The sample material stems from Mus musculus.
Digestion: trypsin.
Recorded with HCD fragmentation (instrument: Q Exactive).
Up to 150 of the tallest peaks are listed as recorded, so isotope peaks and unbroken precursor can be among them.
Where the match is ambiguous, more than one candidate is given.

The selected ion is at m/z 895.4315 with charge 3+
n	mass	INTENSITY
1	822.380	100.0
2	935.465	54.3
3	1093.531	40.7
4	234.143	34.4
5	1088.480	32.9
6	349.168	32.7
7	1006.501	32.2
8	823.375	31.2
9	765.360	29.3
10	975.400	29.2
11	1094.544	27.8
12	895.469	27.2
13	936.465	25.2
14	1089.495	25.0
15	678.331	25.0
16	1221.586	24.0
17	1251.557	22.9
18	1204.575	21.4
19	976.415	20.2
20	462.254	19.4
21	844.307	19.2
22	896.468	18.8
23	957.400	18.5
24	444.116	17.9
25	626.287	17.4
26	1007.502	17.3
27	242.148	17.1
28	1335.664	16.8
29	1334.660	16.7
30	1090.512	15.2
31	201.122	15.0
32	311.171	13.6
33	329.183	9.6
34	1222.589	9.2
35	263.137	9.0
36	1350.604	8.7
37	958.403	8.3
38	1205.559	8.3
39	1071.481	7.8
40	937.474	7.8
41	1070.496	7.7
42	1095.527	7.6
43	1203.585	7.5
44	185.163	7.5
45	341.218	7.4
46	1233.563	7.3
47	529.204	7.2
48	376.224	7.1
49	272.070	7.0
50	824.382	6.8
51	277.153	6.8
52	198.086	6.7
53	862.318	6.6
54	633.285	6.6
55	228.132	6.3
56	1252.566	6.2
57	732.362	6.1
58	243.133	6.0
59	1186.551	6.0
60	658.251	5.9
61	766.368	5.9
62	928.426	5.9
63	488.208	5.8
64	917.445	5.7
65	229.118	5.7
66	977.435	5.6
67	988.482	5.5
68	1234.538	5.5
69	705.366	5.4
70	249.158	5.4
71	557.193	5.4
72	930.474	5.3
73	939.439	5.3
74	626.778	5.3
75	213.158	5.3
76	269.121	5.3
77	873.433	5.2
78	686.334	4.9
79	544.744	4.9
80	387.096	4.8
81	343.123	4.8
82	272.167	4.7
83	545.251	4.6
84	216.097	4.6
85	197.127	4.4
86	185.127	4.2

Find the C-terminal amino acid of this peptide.
Lysine, written K.

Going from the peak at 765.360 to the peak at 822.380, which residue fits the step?
Taking the difference yields 57.020, in agreement with glycine (G), residue mass 57.021.

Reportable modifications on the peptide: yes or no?
Yes - carbamidomethylation on C2.

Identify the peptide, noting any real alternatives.
EC(+57.02)DGLTDALLYVIQSALGSSEIDSK (probable, 90%)

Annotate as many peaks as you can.
int. AL 185.127 | int. VI-28 185.163 | int. QS-18 198.086 | int. ID-28 201.122 | int. VI 213.158 | int. QS 216.097 | int. ID 229.118 | y2 234.143 | int. IQ 242.148 | int. EI 243.133 | int. LY-28 249.158 | int. YV 263.137 | b2-18 272.070 | int. LY 277.153 | int. VIQ 341.218 | y3 349.168 | int. LYV 376.224 | b3-18 387.096 | b4-18 444.116 | y4 462.254 | b5-18 557.193 | b6-18 658.251 | y6 678.331 | y7 765.360 | y7 isotope 766.368 | y8 822.380 | b8-18 844.307 | b8 862.318 | y9-18 917.445 | y9 935.465 | y9 isotope 936.465 | y9 2nd isotope 937.474 | b9-18 957.400 | b9-18 isotope 958.403 | b9 975.400 | y10-18 988.482 | y10 1006.501 | y10 isotope 1007.502 | b10 1088.480 | y11 1093.531 | y11 isotope 1094.544 | y12-18 1203.585 | y12-17 1204.575 | y12 1221.586 | y12 isotope 1222.589 | b11 1251.557 | b11 isotope 1252.566 | y13 1334.660 | y13 isotope 1335.664 | b12 1350.604

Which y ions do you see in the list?
y2, y3, y4, y6, y7, y8, y9, y10, y11, y12 and y13.

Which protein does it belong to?
Catenin delta-2 (Ctnnd2, O35927), residues 732 to 756.

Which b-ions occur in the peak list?
b8, b9, b10, b11 and b12.